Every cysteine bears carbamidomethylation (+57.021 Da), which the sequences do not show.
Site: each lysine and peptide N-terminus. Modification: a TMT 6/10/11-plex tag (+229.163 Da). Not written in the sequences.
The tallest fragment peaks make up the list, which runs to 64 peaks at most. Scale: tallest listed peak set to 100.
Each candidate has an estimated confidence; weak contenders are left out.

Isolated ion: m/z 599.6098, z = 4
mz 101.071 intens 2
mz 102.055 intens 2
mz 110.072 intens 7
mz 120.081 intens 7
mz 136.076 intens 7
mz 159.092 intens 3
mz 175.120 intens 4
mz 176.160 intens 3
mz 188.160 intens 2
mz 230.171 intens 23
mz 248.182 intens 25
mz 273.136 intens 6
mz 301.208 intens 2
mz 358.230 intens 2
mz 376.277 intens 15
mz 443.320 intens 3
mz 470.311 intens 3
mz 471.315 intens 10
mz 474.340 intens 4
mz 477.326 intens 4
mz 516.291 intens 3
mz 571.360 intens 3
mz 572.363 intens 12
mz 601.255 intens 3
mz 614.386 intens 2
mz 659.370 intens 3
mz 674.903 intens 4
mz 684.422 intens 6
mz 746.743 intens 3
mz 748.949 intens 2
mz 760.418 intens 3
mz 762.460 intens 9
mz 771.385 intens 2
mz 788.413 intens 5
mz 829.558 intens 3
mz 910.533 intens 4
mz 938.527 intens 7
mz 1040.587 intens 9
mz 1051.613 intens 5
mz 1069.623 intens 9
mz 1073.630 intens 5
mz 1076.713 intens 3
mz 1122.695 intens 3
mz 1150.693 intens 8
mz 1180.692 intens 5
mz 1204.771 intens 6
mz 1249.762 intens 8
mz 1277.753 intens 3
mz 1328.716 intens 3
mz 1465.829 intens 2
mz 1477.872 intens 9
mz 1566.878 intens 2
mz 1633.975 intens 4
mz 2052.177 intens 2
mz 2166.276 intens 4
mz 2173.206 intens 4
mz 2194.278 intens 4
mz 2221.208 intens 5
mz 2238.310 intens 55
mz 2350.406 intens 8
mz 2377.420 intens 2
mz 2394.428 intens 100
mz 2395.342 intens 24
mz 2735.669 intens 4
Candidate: LKETGYVVERPSTTK, very likely
Elemental formula: C99[13C]12H186N23[15N]3O31; Calculated mass: 2394.4091 Da; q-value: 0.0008; From protein: Bcl-2-associated transcription factor 1 (BCLAF1, Q9NYF8); Protein's organism: Homo sapiens; Neutral mass: 2394.410 Da
Matched peaks: 102.06 is immonium E, 136.08 is immonium Y, 230.17 is tag ion, 376.28 is y1, 477.33 is y2, 762.46 is y5, 829.56 is b3, 1122.70 is a6, 1150.69 is b6, 1249.76 is b7, 1465.83 is y11, 1477.87 is b9, 1566.88 is y12, 1633.98 is b10

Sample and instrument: Sample from Homo sapiens. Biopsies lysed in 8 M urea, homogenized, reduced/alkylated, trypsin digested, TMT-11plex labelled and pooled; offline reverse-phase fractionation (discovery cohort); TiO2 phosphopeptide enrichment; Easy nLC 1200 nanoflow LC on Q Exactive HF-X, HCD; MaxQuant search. Recorded for this sample: material: esophageal biopsy; multiplexed: Barrett's esophagus, paired adjacent normal and non-Barrett's control biopsies. Protease used: trypsin. Recorded on Q Exactive HF-X. Fragment m/z values are singly charged equivalents where a charge could be assigned, and as recorded otherwise.